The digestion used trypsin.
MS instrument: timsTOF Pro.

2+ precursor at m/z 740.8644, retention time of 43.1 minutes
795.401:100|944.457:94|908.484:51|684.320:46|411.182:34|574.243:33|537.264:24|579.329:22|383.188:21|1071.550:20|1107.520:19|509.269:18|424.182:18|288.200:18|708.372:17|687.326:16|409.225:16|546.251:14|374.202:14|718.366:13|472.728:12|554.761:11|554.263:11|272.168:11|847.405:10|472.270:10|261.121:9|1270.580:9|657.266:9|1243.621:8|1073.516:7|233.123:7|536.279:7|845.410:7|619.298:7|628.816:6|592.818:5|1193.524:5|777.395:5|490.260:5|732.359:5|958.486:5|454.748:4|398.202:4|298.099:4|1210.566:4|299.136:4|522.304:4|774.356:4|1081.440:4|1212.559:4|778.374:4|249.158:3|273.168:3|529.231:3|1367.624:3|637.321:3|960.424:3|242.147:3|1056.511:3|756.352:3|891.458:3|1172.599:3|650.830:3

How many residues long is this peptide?
Peptide length = 12 residues.

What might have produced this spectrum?
IPYYPEVESDLR
Conf.: 99%

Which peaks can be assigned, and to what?
944.457 = y8, 684.320 = y11++, 537.264 = b4, 1107.520 = y9, 509.269 = a4, 424.182 = int(PYY), 288.200 = y2, 374.202 = b3, 718.366 = y6, 472.728 = y8++, 554.761 = y9++ isotope, 554.263 = y9++, 847.405 = y7, 1270.580 = y10, 657.266 = int(PEVESD), 619.298 = y5, 1193.524 = b10, 490.260 = y4, 1367.624 = y11

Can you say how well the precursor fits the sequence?
With a calculated m/z of 740.8696, the error comes to -7.0 ppm.

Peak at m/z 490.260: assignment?
m/z 490.260 represents y4, namely the last 4 residues (SDLR), charge 1+.